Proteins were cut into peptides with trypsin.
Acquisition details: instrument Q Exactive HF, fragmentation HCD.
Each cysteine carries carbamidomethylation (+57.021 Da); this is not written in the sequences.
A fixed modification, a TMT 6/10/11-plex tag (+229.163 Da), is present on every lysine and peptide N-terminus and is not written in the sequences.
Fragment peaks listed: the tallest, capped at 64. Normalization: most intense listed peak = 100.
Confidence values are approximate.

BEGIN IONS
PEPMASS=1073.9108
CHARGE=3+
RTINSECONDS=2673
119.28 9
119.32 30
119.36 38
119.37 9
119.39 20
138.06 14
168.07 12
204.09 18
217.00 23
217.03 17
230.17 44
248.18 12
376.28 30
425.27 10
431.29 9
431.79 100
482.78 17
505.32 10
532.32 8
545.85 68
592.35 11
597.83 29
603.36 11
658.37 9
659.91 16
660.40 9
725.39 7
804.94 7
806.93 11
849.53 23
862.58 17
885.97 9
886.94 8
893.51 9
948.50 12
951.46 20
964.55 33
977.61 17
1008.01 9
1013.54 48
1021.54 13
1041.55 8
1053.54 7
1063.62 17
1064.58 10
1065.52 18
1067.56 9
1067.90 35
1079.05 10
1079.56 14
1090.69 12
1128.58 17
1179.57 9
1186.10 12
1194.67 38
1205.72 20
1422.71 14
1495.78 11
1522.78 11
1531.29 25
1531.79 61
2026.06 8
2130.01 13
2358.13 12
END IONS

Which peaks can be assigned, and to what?
431.79 [y3^2], 545.85 [y5^2], 1013.54 [y13^2], 230.17 [cleaved tag], 1194.67 [b6], 1067.90 [precursor-18^3], 964.55 [b4], 376.28 [y1], 597.83 [b6^2], 849.53 [b3], 1205.72 [y6], 951.46 [b12^2], 1065.52 [b14^2], 862.58 [y3], 1128.58 [y15^2], 977.61 [y4], 1063.62 [b5], 482.78 [b4^2], 659.91 [y7^2], 1422.71 [b18^2], 1079.56 [y14^2+i], 2130.01 [b14], 2358.13 [b16], 1186.10 [y16^2], 1090.69 [y5], 948.50 [y18^3], 603.36 [y6^2], 806.93 [b10^2], 505.32 [y2], 1079.05 [y14^2], 425.27 [b3^2], 1179.57 [b16^2], 1008.01 [b13^2], 885.97 [y10^2], 532.32 [b5^2], 886.94 [b11^2], 2026.06 [y13], 725.39 [b9^2]

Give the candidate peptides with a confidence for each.
1) FKDDVMPGTYCEIDLDKEK (firm, 99%)